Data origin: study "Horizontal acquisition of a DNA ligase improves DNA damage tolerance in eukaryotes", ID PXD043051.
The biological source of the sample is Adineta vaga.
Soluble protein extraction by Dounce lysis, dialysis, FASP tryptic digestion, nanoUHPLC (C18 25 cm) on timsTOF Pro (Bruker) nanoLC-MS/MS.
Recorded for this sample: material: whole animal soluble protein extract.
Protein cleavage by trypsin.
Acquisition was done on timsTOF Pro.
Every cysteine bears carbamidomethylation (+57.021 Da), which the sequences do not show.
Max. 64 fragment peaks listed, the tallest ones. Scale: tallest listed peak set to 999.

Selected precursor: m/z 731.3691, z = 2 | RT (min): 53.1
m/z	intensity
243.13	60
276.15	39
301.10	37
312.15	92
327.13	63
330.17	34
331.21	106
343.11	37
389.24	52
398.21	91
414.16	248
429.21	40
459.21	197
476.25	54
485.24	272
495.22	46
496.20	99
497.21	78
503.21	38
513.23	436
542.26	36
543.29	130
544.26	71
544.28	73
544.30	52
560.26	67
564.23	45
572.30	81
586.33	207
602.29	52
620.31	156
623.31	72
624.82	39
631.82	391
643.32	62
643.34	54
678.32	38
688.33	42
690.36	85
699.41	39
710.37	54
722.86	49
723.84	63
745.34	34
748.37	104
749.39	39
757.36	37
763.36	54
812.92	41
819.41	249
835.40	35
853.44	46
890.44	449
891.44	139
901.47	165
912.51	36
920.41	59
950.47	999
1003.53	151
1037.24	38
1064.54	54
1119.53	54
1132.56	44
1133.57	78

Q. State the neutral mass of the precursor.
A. Result 1460.724 Da; calc: (m/z − 1.00728) × 2.

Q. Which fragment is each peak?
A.
  276.15 y2
  312.15 b3-H2O
  330.17 b3
  389.24 y3
  459.21 b4
  544.30 a5
  572.30 b5
  602.29 y5-H2O
  620.31 y5
  643.34 b6
  722.86 precursor-NH3²⁺
  748.37 y6
  819.41 y7
  890.44 y8
  1003.53 y9
  1132.56 y10

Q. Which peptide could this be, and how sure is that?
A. DTLEIAAQCAIEK (confident)

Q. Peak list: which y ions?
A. y2, y3, y5, y6, y7, y8, y9 and y10.

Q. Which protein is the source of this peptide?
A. 26S proteasome non-ATPase regulatory subunit 8 (EDS130_LOCUS14477, A0A814GC46, Adineta ricciae), residues 69 to 81; the same sequence is also encoded elsewhere (other genes: 3).

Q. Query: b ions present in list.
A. b3, b4, b5 and b6.

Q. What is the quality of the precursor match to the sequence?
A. The theoretical m/z is 731.3663, which gives an error of +3.8 ppm.